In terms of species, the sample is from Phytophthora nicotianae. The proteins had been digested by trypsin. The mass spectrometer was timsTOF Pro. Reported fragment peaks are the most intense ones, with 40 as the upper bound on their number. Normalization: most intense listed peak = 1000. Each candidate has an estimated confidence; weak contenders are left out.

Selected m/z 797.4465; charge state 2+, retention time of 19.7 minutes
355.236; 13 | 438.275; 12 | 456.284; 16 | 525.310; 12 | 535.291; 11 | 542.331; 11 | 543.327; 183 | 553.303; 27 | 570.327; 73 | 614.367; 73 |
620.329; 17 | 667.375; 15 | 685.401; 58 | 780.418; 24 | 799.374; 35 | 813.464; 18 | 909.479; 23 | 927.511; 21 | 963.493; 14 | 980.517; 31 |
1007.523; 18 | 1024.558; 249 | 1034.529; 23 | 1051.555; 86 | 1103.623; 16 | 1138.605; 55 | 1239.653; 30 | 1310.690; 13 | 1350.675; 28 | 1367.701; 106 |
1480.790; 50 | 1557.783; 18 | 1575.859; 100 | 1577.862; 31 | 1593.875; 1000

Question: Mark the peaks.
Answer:
prec: 1593.875
y10: 1024.558
y5: 543.327
y14: 1367.701
b11: 1051.555
y6: 614.367
b6: 570.327
y7: 685.401
y11: 1138.605
y15: 1480.790
b10: 980.517
y12: 1239.653
y14-NH3: 1350.675
b6-NH3: 553.303
b11-NH3: 1034.529
b9: 909.479
y9: 927.511
y8: 813.464
y10-NH3: 1007.523
y12++: 620.329
b5: 456.284
b7: 667.375
b10-NH3: 963.493
b4: 355.236
y13: 1310.690
b5-H2O: 438.275
y5-H2O: 525.310
a6: 542.331

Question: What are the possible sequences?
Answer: ILGATNPNQAAPGTLR (99%)

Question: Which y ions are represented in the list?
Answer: y5, y6, y7, y8, y9, y10, y11, y12, y13, y14 and y15.

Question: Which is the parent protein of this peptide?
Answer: Nucleoside diphosphate kinase (L914_20849, W2M5G5), residues 161 to 176; it is shared, with other genes numbering 2.

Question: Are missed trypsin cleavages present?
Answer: It has none.